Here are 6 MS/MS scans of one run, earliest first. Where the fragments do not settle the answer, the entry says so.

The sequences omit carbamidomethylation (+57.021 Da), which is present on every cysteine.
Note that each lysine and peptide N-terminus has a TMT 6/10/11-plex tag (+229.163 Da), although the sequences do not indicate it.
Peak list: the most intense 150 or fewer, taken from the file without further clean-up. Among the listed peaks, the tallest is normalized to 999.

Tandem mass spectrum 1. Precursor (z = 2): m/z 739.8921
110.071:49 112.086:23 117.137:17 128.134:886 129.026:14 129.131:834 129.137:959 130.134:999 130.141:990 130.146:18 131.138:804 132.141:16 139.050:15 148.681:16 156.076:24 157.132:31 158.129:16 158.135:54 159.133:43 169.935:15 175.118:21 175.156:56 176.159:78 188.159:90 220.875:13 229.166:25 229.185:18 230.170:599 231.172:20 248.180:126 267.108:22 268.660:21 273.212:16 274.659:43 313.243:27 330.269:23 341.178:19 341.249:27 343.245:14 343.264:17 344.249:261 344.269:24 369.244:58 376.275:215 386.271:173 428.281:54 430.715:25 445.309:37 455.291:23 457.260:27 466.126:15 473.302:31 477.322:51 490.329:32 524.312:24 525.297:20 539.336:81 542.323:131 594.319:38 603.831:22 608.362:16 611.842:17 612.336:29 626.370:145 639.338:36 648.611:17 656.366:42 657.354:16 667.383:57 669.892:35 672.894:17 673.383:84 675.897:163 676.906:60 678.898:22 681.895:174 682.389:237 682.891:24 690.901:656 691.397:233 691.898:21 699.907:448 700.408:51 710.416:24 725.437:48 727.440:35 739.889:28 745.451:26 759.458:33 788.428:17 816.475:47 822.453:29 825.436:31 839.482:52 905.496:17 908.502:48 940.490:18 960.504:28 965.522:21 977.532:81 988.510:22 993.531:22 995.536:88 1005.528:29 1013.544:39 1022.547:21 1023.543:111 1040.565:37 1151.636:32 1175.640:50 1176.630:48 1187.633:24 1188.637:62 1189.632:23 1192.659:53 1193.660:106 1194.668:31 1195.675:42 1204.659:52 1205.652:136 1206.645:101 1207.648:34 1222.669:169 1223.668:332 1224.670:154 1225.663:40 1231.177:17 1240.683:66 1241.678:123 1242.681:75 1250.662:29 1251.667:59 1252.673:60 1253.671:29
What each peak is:
112.09 immonium R-NH3
128.13 reporter
129.13 reporter
129.14 reporter
130.13 reporter
130.14 reporter
130.15 reporter
131.14 reporter
132.14 reporter iso1
230.17 tag ion
231.17 tag ion iso1
376.28 y1
386.27 b1
445.31 a2
455.29 b2-H2O
473.30 b2
539.34 y2
542.32 b3-H3PO4
608.36 y3-H2O
626.37 y3
656.37 b4-H3PO4
690.90 p-H3PO4 2+
691.40 p-H3PO4 2+ iso1
691.90 p-H3PO4 2+ iso2
725.44 y4
739.89 p 2+
822.45 y5-NH3
839.48 y5
908.50 y6-H3PO4
995.54 y7-H3PO4
1005.53 b7-H3PO4
Peptide: RSS[Phospho]NVSYK
Assignment confidence: secure, 98%
Calculated mass: 1477.7696 Da | Mass error: +0.0 ppm | Protein: Cation-independent mannose-6-phosphate receptor (IGF2R, P11717) | Position in protein: 2345-2352

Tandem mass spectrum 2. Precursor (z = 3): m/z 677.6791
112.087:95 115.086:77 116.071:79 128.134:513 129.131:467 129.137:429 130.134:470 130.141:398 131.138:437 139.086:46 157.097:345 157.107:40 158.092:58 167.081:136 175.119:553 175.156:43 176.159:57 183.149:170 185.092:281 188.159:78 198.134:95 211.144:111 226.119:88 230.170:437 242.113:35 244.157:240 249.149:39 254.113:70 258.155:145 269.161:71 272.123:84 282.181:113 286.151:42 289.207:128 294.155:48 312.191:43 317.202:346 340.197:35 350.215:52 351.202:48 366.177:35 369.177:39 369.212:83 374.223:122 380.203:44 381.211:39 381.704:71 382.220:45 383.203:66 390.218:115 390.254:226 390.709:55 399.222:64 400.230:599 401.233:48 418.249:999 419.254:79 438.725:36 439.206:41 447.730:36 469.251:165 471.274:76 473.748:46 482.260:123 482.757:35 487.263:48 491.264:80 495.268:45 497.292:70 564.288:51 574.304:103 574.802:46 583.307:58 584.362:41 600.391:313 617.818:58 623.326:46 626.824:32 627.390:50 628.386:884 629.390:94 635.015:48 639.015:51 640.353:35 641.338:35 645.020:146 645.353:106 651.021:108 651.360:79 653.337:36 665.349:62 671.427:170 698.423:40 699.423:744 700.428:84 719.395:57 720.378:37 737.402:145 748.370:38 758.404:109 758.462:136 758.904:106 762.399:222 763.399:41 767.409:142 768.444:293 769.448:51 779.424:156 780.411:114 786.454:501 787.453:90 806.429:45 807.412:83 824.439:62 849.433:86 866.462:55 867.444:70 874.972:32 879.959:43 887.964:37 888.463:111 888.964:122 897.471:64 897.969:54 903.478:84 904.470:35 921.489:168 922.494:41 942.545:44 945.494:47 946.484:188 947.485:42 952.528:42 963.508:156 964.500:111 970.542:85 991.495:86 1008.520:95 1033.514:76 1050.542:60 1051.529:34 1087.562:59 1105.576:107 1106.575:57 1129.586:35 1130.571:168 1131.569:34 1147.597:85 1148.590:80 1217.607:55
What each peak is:
112.09 immonium R-NH3
128.13 reporter
129.13 reporter
129.14 reporter
130.13 reporter
130.14 reporter
131.14 reporter
157.10 internal SP-CO
157.11 y1-H2O
158.09 y1-NH3
167.08 internal SP-H2O
175.12 y1
183.15 internal PL-CO
185.09 internal SP
211.14 internal PL
226.12 internal PQ
230.17 tag ion
242.11 internal SPG
254.11 internal SPS-H2O
272.12 internal SPS
282.18 internal PLA
286.15 y2-NH3
289.21 a1
312.19 internal TPL
317.20 b1
369.18 internal SPSP
369.21 internal PLAS
382.22 y3-H2O
383.20 y3-NH3
390.22 y7-H3PO4 2+
390.25 a2
400.23 y3
401.23 y3 iso1
418.25 b2
419.25 b2 iso1
439.21 y7 2+
469.25 y4-H3PO4
482.26 y9-H3PO4 2+
495.27 internal PSPGR
497.29 b3-H2O
574.30 y11-H3PO4 2+
574.80 y11-H3PO4 2+ iso1
600.39 a4
617.82 y12-H3PO4 2+
628.39 b4
629.39 b4 iso1
645.02 p-H3PO4 3+
645.35 p-H3PO4 3+ iso1
653.34 y13-H3PO4 2+
671.43 a5
699.42 b5
700.43 b5 iso1
758.40 y15-H3PO4 2+
758.46 a6
758.90 y15-H3PO4 2+ iso1
767.41 b14-H3PO4 2+
768.44 b6-H2O
769.45 b6-H2O iso1
779.42 y7-H3PO4
786.45 b6
787.45 b6 iso1
866.46 y8-H3PO4
942.55 a8
952.53 b8-H2O
963.51 y9-H3PO4
970.54 b8
1050.54 y10-H3PO4
1147.60 y11-H3PO4
Peptide: STPLASPSPSPGRS[Phospho]PQR
Assignment confidence: outside chance, 35%
Competing matches: STPLASPSPS[Phospho]PGRSPQR (outside chance, 30%); STPLASPS[Phospho]PSPGRSPQR (outside chance, 30%)
Protein: Protein ELYS (AHCTF1, Q8WYP5) | Position in protein: 1209-1225

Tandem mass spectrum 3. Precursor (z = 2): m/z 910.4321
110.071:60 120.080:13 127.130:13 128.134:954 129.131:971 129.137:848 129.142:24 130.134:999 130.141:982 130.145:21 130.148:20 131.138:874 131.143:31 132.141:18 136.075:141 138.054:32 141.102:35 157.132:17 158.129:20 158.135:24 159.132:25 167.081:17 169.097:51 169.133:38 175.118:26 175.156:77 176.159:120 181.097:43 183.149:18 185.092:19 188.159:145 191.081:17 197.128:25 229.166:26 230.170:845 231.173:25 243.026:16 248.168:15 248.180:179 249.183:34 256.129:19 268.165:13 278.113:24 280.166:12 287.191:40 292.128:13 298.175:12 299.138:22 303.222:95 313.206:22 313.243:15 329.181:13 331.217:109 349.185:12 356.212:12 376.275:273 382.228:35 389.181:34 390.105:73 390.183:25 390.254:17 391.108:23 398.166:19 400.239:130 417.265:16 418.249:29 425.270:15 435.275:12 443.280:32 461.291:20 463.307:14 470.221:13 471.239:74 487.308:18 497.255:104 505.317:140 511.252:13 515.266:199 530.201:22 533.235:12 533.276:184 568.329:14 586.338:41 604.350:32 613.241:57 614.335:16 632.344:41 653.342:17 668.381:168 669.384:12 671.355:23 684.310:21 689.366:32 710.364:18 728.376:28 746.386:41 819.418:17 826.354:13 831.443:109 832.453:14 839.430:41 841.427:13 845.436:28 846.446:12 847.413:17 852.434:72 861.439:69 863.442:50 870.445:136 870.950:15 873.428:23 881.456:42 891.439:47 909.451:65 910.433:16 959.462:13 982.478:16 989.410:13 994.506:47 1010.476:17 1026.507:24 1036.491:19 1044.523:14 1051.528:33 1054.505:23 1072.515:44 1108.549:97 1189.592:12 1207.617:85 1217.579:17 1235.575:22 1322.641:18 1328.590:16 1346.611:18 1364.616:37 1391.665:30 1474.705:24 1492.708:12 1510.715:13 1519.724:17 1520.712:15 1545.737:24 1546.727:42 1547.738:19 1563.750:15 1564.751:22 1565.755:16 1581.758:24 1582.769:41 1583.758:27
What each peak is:
127.13 reporter
128.13 reporter
129.13 reporter
129.14 reporter
129.14 reporter
130.13 reporter
130.14 reporter
130.15 reporter
130.15 reporter
131.14 reporter
131.14 reporter
132.14 reporter iso1
136.08 immonium Y
230.17 tag ion
231.17 tag ion iso1
278.11 internal GGY
303.22 a1
331.22 b1
376.28 y1
400.24 b2-H3PO4
470.22 a2
487.31 y2-H2O
505.32 y2
515.27 b3-H3PO4
613.24 b3
614.34 b4-H3PO4
668.38 y3
669.38 y3 iso1
671.36 b5-H3PO4
728.38 b6-H3PO4
826.35 b6
831.44 y4
832.45 y4 iso1
861.44 p-H3PO4 2+
891.44 b7-H3PO4
910.43 p 2+
989.41 b7
994.51 y5
1051.53 y6
1054.51 b8-H3PO4
1108.55 y7
1207.62 y8
1322.64 y9
1346.61 b10-H3PO4
1391.67 y10-H3PO4
Peptide: TS[Phospho]DVGGYYYEK
Assignment confidence: secure, 98%
Calculated mass: 1818.8483 Da | Mass error: +0.7 ppm | Protein: Microtubule-associated protein 1B (MAP1B, P46821) | Position in protein: 1898-1908

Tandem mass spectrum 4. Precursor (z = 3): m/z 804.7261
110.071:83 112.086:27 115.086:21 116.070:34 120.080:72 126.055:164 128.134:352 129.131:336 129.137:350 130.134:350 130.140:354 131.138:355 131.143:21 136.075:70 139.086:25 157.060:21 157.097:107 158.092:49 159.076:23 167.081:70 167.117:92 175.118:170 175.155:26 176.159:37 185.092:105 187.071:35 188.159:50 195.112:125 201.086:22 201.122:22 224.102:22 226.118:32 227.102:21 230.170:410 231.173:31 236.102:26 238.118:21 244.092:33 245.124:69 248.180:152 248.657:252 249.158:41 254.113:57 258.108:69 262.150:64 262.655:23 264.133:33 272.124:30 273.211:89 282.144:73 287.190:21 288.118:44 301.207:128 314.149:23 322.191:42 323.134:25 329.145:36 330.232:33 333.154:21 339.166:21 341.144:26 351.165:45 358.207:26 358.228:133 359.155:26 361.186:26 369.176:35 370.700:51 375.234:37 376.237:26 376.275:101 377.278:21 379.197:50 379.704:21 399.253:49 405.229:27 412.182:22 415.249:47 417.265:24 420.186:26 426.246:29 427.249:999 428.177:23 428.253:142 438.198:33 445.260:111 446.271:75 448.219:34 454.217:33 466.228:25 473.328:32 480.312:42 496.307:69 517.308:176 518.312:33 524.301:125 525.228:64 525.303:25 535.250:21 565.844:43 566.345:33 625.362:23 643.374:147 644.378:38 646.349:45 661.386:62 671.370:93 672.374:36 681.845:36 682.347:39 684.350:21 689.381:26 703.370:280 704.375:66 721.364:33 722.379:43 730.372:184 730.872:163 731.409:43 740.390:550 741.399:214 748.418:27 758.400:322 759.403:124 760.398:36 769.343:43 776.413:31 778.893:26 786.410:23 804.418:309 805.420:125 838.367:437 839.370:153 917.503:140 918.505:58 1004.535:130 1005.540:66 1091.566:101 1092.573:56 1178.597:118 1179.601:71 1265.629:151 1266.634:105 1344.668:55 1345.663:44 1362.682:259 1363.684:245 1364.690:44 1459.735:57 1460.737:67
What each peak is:
112.09 immonium R-NH3
120.08 immonium F
128.13 reporter
129.13 reporter
129.14 reporter
130.13 reporter
130.14 reporter
131.14 reporter
131.14 reporter
157.10 internal SP-CO
158.09 y1-NH3
159.08 internal TG
167.08 internal SP-H2O
167.12 internal PP-CO
175.12 y1
185.09 internal SP
187.07 internal GE
195.11 internal PP
201.09 internal EA
201.12 internal SL
230.17 tag ion
231.17 tag ion iso1
245.12 y2-NH3
254.11 internal PSS-H2O
258.11 internal GEA
262.15 y2
264.13 internal SPP-H2O
272.12 internal PSS
273.21 a1
282.14 internal SPP
288.12 internal TGE
301.21 b1
329.15 internal GEAA
330.23 a2
358.21 y3-NH3
358.23 b2
359.16 internal PSSS
369.18 internal PPSS
375.23 y3
379.20 internal SPPP
427.25 b3-H3PO4
428.25 b3-H3PO4 iso1
446.27 y4
466.23 internal PPPSS
517.31 y5
518.31 y5 iso1
524.30 b4-H3PO4
525.23 b3
525.30 b4-H3PO4 iso1
646.35 y6
671.37 b5-H3PO4
672.37 b5-H3PO4 iso1
681.85 y14 2+
682.35 y14 2+ iso1
703.37 y7
704.38 y7 iso1
721.36 y15-H2O 2+
730.37 y15 2+
730.87 y15 2+ iso1
758.40 b6-H3PO4
759.40 b6-H3PO4 iso1
769.34 b5
778.89 y16 2+
786.41 y8-H2O
838.37 b6-H2O
839.37 b6-H2O iso1
917.50 y9
918.51 y9 iso1
1004.54 y10
1005.54 y10 iso1
1091.57 y11
1092.57 y11 iso1
1178.60 y12
1179.60 y12 iso1
1265.63 y13
1266.63 y13 iso1
1344.67 y14-H2O
1345.66 y14-H2O iso1
1362.68 y14
1363.68 y14 iso1
1364.69 y14 iso2
1459.74 y15
1460.74 y15 iso1
Peptide: AGS[Phospho]PFSPPPSSSSLTGEAAISR
Assignment confidence: secure, 98%
Calculated mass: 2411.1573 Da | Mass error: -0.3 ppm | Protein: PDZ and LIM domain protein 2 (PDLIM2, Q96JY6) | Position in protein: 132-153

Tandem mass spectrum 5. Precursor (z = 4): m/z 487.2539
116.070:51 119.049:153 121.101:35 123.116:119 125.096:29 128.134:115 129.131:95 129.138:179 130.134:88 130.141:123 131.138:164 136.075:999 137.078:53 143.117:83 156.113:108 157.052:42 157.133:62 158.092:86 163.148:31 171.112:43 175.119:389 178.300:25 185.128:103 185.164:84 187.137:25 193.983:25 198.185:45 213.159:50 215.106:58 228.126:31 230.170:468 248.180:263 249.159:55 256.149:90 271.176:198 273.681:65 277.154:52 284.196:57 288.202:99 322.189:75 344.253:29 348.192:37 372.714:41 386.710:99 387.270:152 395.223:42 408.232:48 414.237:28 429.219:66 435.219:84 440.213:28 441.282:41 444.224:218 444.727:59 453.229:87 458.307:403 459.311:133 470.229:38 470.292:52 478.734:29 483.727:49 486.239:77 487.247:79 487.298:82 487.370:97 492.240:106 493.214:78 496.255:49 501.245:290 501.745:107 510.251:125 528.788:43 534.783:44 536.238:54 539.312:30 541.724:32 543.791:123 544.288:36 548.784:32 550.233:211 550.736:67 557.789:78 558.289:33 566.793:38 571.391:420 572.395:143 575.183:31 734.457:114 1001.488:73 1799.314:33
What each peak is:
128.13 reporter
129.13 reporter
129.14 reporter
130.13 reporter
130.14 reporter
131.14 reporter
136.08 immonium Y
137.08 immonium Y iso1
143.12 internal AV-CO
157.13 internal LA-CO
158.09 y1-NH3
171.11 internal AV
175.12 y1
185.13 internal LA
185.16 internal VL-CO
213.16 internal VL
230.17 tag ion
249.16 internal LY-CO
271.18 y2-NH3
277.15 internal LY
284.20 internal LAV
288.20 y2
322.19 b4-H3PO4 2+
348.19 internal YLA
386.71 b5-H3PO4 2+
387.27 y3
441.28 y4-NH3
444.22 b6-H3PO4 2+
444.73 b6-H3PO4 2+ iso1
458.31 y4
459.31 y4 iso1
470.29 b2-NH3
493.21 b6 2+
501.25 b7-H3PO4 2+
501.75 b7-H3PO4 2+ iso1
541.72 b7-NH3 2+
550.23 b7 2+
550.74 b7 2+ iso1
557.79 b8-H3PO4 2+
558.29 b8-H3PO4 2+ iso1
571.39 y5
572.40 y5 iso1
734.46 y6
1001.49 b7-H3PO4
Peptide: RTSS[Phospho]EDNLYLAVLR
Assignment confidence: uncertain, 50%
Competing matches: RTS[Phospho]SEDNLYLAVLR (uncertain, 40%); RT[Phospho]SSEDNLYLAVLR (outside chance, 5%)
Protein: Isoform 4 of Plectin (PLEC, Q15149-4) | Position in protein: 18-31

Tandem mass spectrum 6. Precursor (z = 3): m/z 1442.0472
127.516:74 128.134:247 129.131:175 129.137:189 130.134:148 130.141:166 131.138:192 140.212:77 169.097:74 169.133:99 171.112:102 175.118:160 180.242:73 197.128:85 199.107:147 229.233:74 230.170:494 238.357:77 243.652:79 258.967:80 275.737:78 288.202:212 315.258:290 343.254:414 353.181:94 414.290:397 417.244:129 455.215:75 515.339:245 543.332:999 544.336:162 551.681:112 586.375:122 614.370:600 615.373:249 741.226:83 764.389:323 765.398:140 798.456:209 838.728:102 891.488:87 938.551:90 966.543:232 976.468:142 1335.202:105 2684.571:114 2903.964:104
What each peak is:
128.13 reporter
129.13 reporter
129.14 reporter
130.13 reporter
130.14 reporter
131.14 reporter
169.10 internal AP
169.13 internal PV-CO
171.11 internal LG
175.12 y1
197.13 internal PV
199.11 internal PT
230.17 tag ion
288.20 y2
315.26 a1
343.25 b1
353.18 internal APSP
414.29 b2
417.24 y3
515.34 a3
543.33 b3
544.34 b3 iso1
586.38 a4
614.37 b4
615.37 b4 iso1
764.39 y6
765.40 y6 iso1
798.46 b6
938.55 a8
966.54 b8
976.47 y8
Peptide: LAEAPSPAPTPSPTPVEDLGPQTSTSPGRLS[Phospho]PDFAEELR
Assignment confidence: outside chance, 30%
Competing matches: LAEAPSPAPTPSPTPVEDLGPQTSTS[Phospho]PGRLSPDFAEELR (outside chance, 15%); LAEAPSPAPTPS[Phospho]PTPVEDLGPQTSTSPGRLSPDFAEELR (outside chance, 15%); LAEAPSPAPT[Phospho]PSPTPVEDLGPQTSTSPGRLSPDFAEELR (outside chance, 10%); another sequence or form (outside chance, 30%)

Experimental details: The sample derives from Homo sapiens. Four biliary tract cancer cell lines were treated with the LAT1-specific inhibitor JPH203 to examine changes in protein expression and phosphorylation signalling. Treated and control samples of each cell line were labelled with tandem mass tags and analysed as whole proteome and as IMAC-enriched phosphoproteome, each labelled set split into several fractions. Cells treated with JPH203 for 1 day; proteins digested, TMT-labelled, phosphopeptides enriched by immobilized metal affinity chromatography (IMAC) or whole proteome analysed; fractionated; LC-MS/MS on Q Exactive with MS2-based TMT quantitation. Experimental condition: strain: KKU-213; material: biliary tract cancer cells; extract: IMAC phosphopeptide enrichment. enzyme=trypsin. Instrument = Q Exactive.